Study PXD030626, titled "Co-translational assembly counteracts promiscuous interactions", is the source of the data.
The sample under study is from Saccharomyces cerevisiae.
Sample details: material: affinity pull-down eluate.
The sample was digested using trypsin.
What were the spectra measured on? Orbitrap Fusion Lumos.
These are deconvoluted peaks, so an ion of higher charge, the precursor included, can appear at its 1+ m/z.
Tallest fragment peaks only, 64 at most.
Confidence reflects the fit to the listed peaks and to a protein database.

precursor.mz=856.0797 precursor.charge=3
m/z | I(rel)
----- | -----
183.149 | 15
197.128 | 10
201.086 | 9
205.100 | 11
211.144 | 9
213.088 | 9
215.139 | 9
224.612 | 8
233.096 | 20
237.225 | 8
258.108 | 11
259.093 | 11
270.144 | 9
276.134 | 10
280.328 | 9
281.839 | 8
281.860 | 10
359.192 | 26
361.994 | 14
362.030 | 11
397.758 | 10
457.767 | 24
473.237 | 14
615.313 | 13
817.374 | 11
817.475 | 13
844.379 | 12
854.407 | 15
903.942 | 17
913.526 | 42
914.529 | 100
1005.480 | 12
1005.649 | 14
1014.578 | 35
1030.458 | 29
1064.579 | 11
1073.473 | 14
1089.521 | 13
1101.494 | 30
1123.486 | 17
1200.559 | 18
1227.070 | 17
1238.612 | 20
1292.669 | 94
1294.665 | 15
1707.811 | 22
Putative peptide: none found
Neutral mass: 2565.217 Da